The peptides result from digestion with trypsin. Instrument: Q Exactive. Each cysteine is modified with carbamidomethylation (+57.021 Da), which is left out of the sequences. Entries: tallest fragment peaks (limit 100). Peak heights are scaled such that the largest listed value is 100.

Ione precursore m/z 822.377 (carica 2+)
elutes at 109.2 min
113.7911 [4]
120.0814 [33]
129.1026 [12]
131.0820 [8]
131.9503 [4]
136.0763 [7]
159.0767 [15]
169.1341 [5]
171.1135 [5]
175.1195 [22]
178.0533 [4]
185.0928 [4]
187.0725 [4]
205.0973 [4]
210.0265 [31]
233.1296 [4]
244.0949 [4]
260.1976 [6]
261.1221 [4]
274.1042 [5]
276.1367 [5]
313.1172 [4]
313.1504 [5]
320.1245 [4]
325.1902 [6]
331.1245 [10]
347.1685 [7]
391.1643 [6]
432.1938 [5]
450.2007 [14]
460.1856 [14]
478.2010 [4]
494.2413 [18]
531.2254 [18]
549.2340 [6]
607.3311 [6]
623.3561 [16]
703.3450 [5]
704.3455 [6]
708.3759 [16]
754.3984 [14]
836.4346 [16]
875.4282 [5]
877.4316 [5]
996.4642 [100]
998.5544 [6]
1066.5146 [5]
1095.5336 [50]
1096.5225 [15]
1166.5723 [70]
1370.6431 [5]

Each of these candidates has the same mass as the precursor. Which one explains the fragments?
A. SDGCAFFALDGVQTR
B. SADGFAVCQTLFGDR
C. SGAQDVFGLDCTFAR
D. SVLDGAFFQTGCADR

B
Matched b and y ion counts: 1 for A, 15 for B, 2 for C and 2 for D.

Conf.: very high
Matched peaks:
996.4642 → y8
1166.5723 → y10
1095.5336 → y9
120.0814 → immonium F
175.1195 → y1
494.2413 → y4
531.2254 → b6-H2O
836.4346 → y7
708.3759 → y6
159.0767 → b2
460.1856 → b5-H2O
450.2007 → a5
331.1245 → b4
131.0820 → a2
347.1685 → y3
549.2340 → b6
391.1643 → int. ADGF
607.3311 → y5
1370.6431 → y12
274.1042 → b3
276.1367 → int. GFA
171.1135 → int. AV
320.1245 → int. DGF
313.1172 → b4-H2O
244.0949 → int. ADG
478.2010 → b5
187.0725 → int. AD
205.0973 → int. GF